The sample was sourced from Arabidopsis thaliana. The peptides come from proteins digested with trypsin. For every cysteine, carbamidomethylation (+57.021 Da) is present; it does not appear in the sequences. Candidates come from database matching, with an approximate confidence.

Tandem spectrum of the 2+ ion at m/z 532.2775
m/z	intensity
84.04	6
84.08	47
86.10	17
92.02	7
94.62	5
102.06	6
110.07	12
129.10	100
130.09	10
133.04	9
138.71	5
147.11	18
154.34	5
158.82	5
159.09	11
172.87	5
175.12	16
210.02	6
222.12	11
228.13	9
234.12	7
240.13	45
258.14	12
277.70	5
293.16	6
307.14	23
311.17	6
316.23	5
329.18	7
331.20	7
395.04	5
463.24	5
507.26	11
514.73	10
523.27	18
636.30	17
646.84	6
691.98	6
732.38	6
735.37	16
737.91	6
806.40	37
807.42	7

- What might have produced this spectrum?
  EKAVESLCK
Match confidence: secure, 99%

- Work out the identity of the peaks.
  129.10 (y1-H2O); 84.08 (imm. K-NH3); 240.13 (b2-H2O); 806.40 (y7); 307.14 (y2); 523.27 (precursor-H2O 2+); 147.11 (y1); 636.30 (y5); 86.10 (imm. L/I); 735.37 (y6); 258.14 (b2); 507.26 (y4); 130.09 (y1-NH3); 133.04 (imm. C(cam)); 329.18 (b3); 84.04 (imm. E-H2O); 311.17 (b3-H2O); 102.06 (a1)

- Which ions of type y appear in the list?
  y1, y2, y4, y5, y6 and y7.

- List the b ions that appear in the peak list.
  b2 and b3.

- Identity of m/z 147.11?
  m/z 147.11 is labelled y1, which refers to the last residue (K), charge 1+.